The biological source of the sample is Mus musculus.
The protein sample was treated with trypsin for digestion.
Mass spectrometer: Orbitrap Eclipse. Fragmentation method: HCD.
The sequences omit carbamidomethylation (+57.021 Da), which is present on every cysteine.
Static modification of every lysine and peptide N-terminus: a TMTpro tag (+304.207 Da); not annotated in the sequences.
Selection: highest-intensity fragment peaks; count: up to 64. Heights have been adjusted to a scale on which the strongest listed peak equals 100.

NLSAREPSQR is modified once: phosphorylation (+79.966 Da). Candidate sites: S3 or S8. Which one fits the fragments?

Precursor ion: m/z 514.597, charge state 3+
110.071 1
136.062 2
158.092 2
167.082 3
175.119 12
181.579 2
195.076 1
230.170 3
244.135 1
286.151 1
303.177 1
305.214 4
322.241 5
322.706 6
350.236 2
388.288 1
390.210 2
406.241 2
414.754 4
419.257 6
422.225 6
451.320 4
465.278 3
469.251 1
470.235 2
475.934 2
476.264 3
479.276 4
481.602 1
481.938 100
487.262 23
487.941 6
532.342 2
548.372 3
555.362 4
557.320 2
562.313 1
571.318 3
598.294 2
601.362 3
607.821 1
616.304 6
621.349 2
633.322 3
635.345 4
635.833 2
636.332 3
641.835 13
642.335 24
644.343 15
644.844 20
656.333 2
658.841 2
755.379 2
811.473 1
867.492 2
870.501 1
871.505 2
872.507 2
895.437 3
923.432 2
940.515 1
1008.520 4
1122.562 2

Evidence: y7²⁺ at 422.225, y4 at 487.262 and y5 at 616.304. Fits S3. Does not fit S8. Result: site S3, NLS(+79.97)AREPSQR.

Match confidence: 99%
Matched peaks: y1 at 175.12, y2 at 303.18, y3 at 390.21, y4 at 487.26, y4²⁺ at 244.14, y5 at 616.30, y7²⁺ at 422.23, b1 at 419.26, b2 at 532.34, y1-NH3 at 158.09, y2-NH3 at 286.15, y4-H2O at 469.25, y4-NH3 at 470.24, y5-H2O at 598.29, y6-NH3 at 755.38, b3-H3PO4 at 601.36, b5-H3PO4²⁺ at 414.75, b6-H3PO4²⁺ at 479.28, b8-H3PO4²⁺ at 571.32, b9-H3PO4²⁺ at 635.35, precursor-H3PO4³⁺ at 481.94, intact tag at 305.21